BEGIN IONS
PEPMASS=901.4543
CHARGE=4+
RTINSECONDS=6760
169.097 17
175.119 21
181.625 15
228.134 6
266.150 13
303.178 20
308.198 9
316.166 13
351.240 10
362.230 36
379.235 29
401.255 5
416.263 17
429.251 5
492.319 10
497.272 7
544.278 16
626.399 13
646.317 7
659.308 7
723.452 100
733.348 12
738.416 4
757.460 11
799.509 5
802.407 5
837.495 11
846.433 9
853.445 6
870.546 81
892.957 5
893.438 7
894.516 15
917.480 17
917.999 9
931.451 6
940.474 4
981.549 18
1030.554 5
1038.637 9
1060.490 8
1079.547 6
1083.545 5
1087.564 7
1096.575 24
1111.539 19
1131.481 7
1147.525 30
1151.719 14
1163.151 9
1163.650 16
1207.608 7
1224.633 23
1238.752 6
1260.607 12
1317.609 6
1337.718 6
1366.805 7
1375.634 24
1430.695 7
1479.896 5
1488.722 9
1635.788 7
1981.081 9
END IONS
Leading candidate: ATAHPGLEEPADGALPSSLLEQGSMILALSDVEQR (prob. 90%)
PTMs: none; Elemental formula: C154H252N42O55S; Monoisotopic mass: 3601.7934 Da; Precursor mass error: -1.5 ppm; Share of listed intensity explained: 12%; Cleavages seen: 9 of 34
Fragment matches: 175.119 (y1), 266.150 (y4++), 303.178 (y2), 646.317 (y5), 659.308 (b14++), 733.348 (y6), 846.433 (y7), 1030.554 (y9), 1317.609 (b14), 1430.695 (b15)
Probably co-isolated: APPLPPALIPALSQLQDSGNPPLIQR (3+), giving 169.097 (b2), 379.235 (b4), 416.263 (y3), 626.399 (y5), 723.452 (y6), 757.460 (b8), 837.495 (y7), 870.546 (b9), 894.516 (y8), 981.549 (y9), 1038.637 (b11), 1096.575 (y10), 1151.719 (b12), 1224.633 (y11), 1238.752 (b13), 1337.718 (y12), 1366.805 (b14), 1479.896 (b15), 1981.081 (b20)

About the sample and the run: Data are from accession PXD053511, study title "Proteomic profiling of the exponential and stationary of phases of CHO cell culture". The origin of the sample is Cricetulus griseus. Digestion protease: trypsin. Acquired on Orbitrap Eclipse with HCD.